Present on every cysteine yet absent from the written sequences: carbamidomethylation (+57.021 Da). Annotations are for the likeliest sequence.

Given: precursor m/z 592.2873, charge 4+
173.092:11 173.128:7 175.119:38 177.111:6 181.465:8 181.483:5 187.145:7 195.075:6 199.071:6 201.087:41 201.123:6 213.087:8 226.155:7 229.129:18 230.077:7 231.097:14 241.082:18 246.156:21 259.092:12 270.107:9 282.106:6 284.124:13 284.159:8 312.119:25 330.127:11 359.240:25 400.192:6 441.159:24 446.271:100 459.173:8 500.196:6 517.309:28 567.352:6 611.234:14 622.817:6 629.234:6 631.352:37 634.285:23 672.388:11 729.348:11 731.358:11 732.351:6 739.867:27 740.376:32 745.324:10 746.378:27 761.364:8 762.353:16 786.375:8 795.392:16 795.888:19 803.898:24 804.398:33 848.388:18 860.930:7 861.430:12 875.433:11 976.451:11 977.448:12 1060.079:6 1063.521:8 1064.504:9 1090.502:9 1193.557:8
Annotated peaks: 173.092 internal EA-CO; 173.128 internal SL-CO; 175.119 y1; 201.087 internal EA; 201.123 internal SL; 229.129 y2-NH3; 230.077 internal DN; 231.097 a2; 241.082 b2-H2O; 246.156 y2; 259.092 b2; 312.119 b3-H2O; 330.127 b3; 359.240 y3; 400.192 internal RQD; 441.159 b4-H2O; 446.271 y4; 459.173 b4; 517.309 y5; 622.817 y11²⁺; 631.352 y6; 729.348 y7-NH3; 731.358 y13-NH3²⁺; 739.867 y13²⁺; 746.378 y7; 795.392 y14-NH3²⁺; 795.888 y14-NH3²⁺ iso1; 803.898 y14²⁺; 804.398 y14²⁺ iso1
ID: EEAESTLQSFRQDVDNASLAR (prob. 99%)
PTMs: none
Calculated monoisotopic mass: 2365.1146 Da
Precursor error: +2.3 ppm
Intensity explained: 65%
Organism: Mus musculus

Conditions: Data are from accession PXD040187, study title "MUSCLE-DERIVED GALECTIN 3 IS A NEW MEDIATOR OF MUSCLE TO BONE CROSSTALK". Sample: Mus musculus. Proteins were cut into peptides with trypsin. Instrument for these spectra: Q Exactive.